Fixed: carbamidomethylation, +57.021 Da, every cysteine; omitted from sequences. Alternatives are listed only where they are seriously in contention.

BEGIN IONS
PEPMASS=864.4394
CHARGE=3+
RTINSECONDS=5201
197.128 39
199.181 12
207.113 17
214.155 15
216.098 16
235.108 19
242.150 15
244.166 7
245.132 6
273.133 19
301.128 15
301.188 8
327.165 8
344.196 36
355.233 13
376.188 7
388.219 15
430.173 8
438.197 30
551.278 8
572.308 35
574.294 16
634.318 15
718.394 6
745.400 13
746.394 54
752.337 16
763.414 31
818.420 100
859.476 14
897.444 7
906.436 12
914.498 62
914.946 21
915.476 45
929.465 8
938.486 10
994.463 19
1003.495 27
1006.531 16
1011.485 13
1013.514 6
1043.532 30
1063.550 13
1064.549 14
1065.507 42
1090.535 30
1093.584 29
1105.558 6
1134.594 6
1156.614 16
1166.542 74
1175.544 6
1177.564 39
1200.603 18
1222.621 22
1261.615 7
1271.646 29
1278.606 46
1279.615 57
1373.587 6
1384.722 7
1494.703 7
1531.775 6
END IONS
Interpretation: QLLFNFPPDQITSSGQPFWSGPK (confidence 99%)
Precursor mass error: +4.1 ppm | Cleavages seen: 13 of 22 | Protein: E1 ubiquitin-activating enzyme (A0A7M7T829) | Position in protein: 720-742 | Protein's organism: Nasonia vitripennis | Precursor neutral mass: 2590.296 Da | Residues whose order the peaks leave open: Q1-L2, F4-F6, P7-Q10, G15-Q16, P17-F18, P22-K23
Labelled peaks: 214.155 -> a2 | 242.150 -> b2 | 244.166 -> y2 | 301.188 -> y3 | 355.233 -> b3 | 388.219 -> y4 | 438.197 -> internal PPDQ | 551.278 -> internal PPDQI | 574.294 -> y5 | 745.400 -> b6-H2O | 746.394 -> b6-NH3 | 763.414 -> b6 | 818.420 -> y7 | 906.436 -> y17-NH3^2 | 914.946 -> y17^2 | 1003.495 -> y9 | 1090.535 -> y10 | 1177.564 -> y11 | 1200.603 -> b10 | 1278.606 -> y12 | 1279.615 -> y12 isotope

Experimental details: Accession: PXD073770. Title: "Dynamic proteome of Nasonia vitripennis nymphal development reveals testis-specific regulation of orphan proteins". Sampled organism(s): Nasonia vitripennis. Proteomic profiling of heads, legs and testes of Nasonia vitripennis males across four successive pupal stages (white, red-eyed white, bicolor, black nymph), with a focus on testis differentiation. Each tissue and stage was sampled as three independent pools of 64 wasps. For digestion, trypsin was used. MS/MS acquired on Q Exactive HF.